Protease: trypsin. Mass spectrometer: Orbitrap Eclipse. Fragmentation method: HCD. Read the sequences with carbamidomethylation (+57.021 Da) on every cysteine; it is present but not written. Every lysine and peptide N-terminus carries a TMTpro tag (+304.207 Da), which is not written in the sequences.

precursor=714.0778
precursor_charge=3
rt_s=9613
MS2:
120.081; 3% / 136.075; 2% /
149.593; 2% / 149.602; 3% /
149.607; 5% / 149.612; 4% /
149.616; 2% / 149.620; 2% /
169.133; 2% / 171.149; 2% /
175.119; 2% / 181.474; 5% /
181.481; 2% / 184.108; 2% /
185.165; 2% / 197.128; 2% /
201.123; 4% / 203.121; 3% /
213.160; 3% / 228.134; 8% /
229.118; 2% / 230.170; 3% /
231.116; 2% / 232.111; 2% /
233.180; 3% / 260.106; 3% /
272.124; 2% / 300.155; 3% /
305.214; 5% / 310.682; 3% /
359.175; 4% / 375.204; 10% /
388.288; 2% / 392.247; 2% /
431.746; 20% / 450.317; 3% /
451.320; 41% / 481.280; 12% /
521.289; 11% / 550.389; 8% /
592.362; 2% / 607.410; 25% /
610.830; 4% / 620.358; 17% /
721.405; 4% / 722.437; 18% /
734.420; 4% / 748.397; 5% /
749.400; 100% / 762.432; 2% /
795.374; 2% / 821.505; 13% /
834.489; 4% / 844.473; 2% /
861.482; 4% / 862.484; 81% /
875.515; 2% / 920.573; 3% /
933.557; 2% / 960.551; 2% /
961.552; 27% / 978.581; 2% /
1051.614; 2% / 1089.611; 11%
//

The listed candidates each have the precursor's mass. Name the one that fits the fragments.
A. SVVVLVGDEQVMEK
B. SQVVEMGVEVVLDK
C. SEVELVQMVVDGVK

SEVELVQMVVDGVK, candidate C. b and y ion matches: 2 for A, 2 for B and 14 for C.

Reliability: 0.99
Marked peaks:
mz,ion
185.165,int(LV-CO)
201.123,int(EV-CO)
203.121,int(MV-CO)
213.160,int(LV)
228.134,int(VQ)
229.118,int(EV)
231.116,int(MV)
232.111,int(QM-CO)
260.106,int(QM)
272.124,int(VDG)
305.214,intact tag
359.175,int(VQM)
392.247,b(1)
451.320,y(1)
521.289,b(2)
550.389,y(2)
592.362,a(3)
607.410,y(3)
620.358,b(3)
721.405,a(4)
722.437,y(4)
749.400,b(4)
821.505,y(5)
834.489,a(5)
844.473,b(5)-H2O
862.484,b(5)
920.573,y(6)
933.557,a(6)
961.552,b(6)
1051.614,y(7)
1089.611,b(7)